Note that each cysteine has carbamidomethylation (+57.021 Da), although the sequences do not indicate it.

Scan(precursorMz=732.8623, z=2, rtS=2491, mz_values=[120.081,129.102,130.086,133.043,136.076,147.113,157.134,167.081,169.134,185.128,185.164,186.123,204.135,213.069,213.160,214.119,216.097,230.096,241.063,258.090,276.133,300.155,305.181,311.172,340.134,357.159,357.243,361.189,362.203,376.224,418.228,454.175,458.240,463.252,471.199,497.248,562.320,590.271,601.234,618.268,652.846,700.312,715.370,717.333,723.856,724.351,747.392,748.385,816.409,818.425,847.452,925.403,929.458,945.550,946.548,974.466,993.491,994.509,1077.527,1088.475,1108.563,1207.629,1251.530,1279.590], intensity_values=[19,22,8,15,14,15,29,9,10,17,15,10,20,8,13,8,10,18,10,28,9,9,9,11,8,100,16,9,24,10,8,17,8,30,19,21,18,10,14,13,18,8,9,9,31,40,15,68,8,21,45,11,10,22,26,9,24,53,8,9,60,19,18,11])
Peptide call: CPVNFVGEVTGTGK (very strong, 99%)
Error: +1.5 ppm | Explained intensity: 65% | Bonds covered: 12 of 13 | Measured neutral mass: 1463.710 Da | Order not fixed by the main ion series: G7-E8
Fragment ions: 357.159 (b3), 748.385 (y8), 1108.563 (y11), 994.509 (y10), 847.452 (y9), 724.351 (precursor-NH3^2+), 723.856 (precursor-H2O^2+), 463.252 (y5), 258.090 (b2), 362.203 (y4), 129.102 (y1-H2O), 204.135 (y2), 1207.629 (y12), 471.199 (b4), 120.081 (imm. F), 562.320 (y6), 230.096 (a2), 652.846 (y13^2+), 454.175 (b4-NH3), 147.113 (y1), 133.043 (a1), 618.268 (b5), 311.172 (int PVN), 216.097 (int GTG), 186.123 (y2-H2O), 590.271 (a5), 305.181 (y3), 361.189 (int VNF), 717.333 (b6), 130.086 (y1-NH3), 214.119 (int VN), 458.240 (int PVNF), 700.312 (b6-NH3)

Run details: Species of origin: Psylliodes chrysocephalus. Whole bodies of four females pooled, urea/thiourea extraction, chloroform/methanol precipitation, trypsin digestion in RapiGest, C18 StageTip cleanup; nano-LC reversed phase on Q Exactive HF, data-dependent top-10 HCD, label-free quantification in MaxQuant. Sample conditions: material: whole body, adult females (pool of 4). Digestion: trypsin. MS2 fragmentation method: HCD.